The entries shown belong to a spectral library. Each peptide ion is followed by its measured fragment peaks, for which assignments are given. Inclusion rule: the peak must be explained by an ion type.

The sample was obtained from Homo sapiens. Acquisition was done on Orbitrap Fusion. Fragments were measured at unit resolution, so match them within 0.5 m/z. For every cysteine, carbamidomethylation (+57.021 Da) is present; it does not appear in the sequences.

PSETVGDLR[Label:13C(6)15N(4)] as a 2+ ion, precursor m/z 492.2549
157.05; 34 [a2] / 167.01; 24 [b2-18 or y1-18] / 185.09; 66 [y1 or b2] / 280.19; 12 [y2-18] / 296.05; 14 [b3-18] / 298.20; 100 [y2] /
397.12; 13 [b4-18] / 470.29; 19 [y4] / 569.28; 25 [y5] / 570.16; 12 [y5 isotope] / 670.30; 29 [y6] / 799.41; 33 [y7 or b8] /
886.41; 55 [y8] / 887.36; 32 [y8 isotope]
Certainty: 99%

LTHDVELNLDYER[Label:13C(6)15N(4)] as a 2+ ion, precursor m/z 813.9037
185.09; 23 [y1] / 187.12; 36 [a2] / 215.13; 43 [b2] / 334.16; 18 [b3-18] / 352.15; 24 [b3] / 467.21; 30 [b4] /
468.11; 8 [b4 isotope] / 477.20; 38 [y3] / 566.25; 14 [b5] / 592.20; 11 [y4] / 695.30; 9 [b6] / 697.98; 10 [y11-18^2+] /
705.29; 10 [y5] / 706.90; 59 [y11^2+] / 757.51; 14 [y12^2+] / 819.40; 24 [y6] / 820.28; 8 [y6 isotope] / 932.41; 39 [y7] /
933.36; 15 [y7 isotope] / 1043.50; 7 [y8-18] / 1061.48; 64 [y8] / 1062.45; 25 [y8 isotope] / 1160.51; 72 [y9] / 1161.49; 33 [y9 isotope] /
1275.57; 100 [y10] / 1276.58; 53 [y10 isotope] / 1412.62; 7 [y11] / 1413.59; 7 [y11 isotope]
Certainty: 99%

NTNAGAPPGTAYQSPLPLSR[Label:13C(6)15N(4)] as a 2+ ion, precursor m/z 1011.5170
185.08; 3 [y1] / 216.11; 9 [b2] / 272.08; 3 [y2] / 330.15; 3 [b3] / 384.09; 2 [b4-17] / 401.22; 3 [b4] /
441.21; 3 [b5-17] / 458.15; 2 [b5] / 464.24; 2 [y4-18] / 482.27; 9 [y4] / 483.26; 2 [y4 isotope] / 511.16; 4 [b6-18] /
512.19; 9 [b6-17] / 513.22; 2 [b6-17 isotope] / 529.20; 4 [b6] / 692.42; 7 [y6] / 693.40; 2 [y6 isotope] / 698.95; 7 [y13^2+] /
747.59; 100 [y14^2+] / 779.45; 6 [y7] / 907.44; 4 [y8] / 1070.53; 5 [y9] / 1071.53; 4 [y9 isotope] / 1141.53; 5 [y10] /
1142.52; 3 [y10 isotope] / 1396.63; 13 [y13] / 1397.64; 9 [y13 isotope] / 1475.67; 6 [y14-18] / 1476.63; 6 [y14-17] / 1477.72; 3 [y14-17 isotope] /
1493.67; 54 [y14] / 1494.65; 48 [y14 isotope] / 1564.72; 4 [y15] / 1565.69; 2 [y15 isotope] / 1621.71; 6 [y16] / 1622.72; 6 [y16 isotope]
Certainty: 99%